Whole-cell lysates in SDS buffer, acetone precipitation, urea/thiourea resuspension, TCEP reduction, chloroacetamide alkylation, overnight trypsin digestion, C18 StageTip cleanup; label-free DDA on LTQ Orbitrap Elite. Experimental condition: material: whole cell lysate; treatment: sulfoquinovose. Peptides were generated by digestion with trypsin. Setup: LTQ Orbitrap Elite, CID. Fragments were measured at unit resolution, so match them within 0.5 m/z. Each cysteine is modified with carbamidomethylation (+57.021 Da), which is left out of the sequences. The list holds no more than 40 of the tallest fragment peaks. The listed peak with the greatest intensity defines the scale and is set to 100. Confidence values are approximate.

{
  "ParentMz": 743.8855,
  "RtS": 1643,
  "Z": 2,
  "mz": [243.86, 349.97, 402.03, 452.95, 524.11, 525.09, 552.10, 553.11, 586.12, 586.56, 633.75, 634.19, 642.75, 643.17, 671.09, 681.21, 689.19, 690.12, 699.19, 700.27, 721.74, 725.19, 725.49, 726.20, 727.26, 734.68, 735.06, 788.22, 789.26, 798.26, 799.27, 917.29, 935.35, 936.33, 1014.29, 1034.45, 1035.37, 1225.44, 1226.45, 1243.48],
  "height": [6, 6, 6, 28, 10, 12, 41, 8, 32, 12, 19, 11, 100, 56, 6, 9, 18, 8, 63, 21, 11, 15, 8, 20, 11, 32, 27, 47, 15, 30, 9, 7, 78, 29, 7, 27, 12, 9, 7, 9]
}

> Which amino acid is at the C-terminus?
The residue is lysine (K).

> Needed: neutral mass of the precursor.
Applying (m/z − 1.00728) × 2 yields 1485.756 Da.

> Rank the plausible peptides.
SDIHVHVPEGATPK
Posterior probability: 0.99
Next best: none found

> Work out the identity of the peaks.
y2 243.86
y7^2 349.97
b4 452.95
a5 524.11
b5 552.10
b5+i 553.11
y11^2 586.12
y12-H2O^2 633.75
y12^2 642.75
b6-H2O 671.09
y7-H2O 681.21
b6 689.19
b6+i 690.12
y7 699.19
y7+i 700.27
p-H2O^2 734.68
b7 788.22
b7+i 789.26
y8 798.26
y8+i 799.27
y9-H2O 917.29
y9 935.35
y9+i 936.33
b9 1014.29
y10 1034.45
y10+i 1035.37
b12-H2O 1225.44
b12 1243.48

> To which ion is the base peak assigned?
m/z 642.75 = y12^2; the last 12 residues (IHVHVPEGATPK), charge 2+.

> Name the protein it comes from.
Lon protease (lon, A0A154INL1, Rhizobium leguminosarum), residues 663 to 676 (shared; other genes: 1).

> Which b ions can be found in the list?
b4, b5, b6, b7, b9 and b12.